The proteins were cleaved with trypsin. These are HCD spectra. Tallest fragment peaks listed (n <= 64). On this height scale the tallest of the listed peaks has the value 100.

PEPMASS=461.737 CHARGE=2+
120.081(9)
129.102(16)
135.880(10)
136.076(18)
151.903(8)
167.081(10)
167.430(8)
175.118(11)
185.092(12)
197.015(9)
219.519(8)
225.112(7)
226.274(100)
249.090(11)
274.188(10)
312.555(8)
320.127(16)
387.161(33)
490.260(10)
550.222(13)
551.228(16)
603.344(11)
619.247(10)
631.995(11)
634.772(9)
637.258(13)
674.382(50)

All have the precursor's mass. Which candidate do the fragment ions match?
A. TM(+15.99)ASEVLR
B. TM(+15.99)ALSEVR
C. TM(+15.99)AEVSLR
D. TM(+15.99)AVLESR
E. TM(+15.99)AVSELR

B
Tally of matched b and y ions: 5 for A, 7 for B, 5 for C, 5 for D and 5 for E.

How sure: 99%
Ions assigned: y6 at 674.382, b3 at 320.127, b2-CH4SO at 185.092, b2 at 249.090, y5 at 603.344, y1 at 175.118, y2 at 274.188, y4 at 490.260